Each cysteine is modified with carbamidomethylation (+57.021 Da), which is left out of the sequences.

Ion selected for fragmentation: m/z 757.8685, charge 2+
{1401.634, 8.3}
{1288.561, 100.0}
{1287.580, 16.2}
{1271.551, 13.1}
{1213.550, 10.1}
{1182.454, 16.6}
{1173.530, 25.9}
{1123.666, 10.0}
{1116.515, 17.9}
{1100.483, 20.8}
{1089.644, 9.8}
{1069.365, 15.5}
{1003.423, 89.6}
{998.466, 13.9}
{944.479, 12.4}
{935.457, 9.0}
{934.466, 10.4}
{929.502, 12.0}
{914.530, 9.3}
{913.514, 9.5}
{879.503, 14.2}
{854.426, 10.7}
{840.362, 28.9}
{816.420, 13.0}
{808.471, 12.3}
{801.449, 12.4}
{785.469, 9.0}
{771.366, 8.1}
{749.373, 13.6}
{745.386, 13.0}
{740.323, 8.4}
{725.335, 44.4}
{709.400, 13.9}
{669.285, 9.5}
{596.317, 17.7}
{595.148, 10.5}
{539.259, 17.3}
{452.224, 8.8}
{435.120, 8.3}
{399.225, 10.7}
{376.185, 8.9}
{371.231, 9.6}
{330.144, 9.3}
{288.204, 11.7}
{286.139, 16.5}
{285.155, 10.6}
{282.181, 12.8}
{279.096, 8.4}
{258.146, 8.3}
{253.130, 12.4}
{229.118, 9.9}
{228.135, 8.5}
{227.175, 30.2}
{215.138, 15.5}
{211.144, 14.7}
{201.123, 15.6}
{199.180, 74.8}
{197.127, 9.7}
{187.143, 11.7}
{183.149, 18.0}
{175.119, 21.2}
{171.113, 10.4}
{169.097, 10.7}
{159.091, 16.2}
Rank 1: IIN[+0.9840]GIYDWSYNR, 99%
Modified residues: deamidation on N3
Formula: C70H99N17O21
Calculated mass: 1513.7201 Da
Error: +1.5 ppm
Order not shown by the fragments: Y10-N11
Ion assignments:
- 159.091: imm W
- 171.113: internal GI
- 175.119: y1
- 199.180: a2
- 201.123: internal IN[+0.9840]-CO
- 227.175: b2
- 229.118: internal IN[+0.9840]
- 279.096: internal YD
- 286.139: internal IN[+0.9840]G
- 371.231: a4
- 399.225: b4
- 452.224: y3
- 539.259: y4
- 725.335: y5
- 840.362: y6
- 1003.423: y7
- 1116.515: y8
- 1173.530: y9
- 1288.561: y10
- 1401.634: y11

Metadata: Organism(s): Nicotiana benthamiana. The sample: material: leaf; treatment: biotin labelling; time: 30 min; extract: streptavidin enrichment of biotinylated proteins. The peptides come from proteins digested with trypsin. How were the spectra acquired? On Q Exactive, using HCD.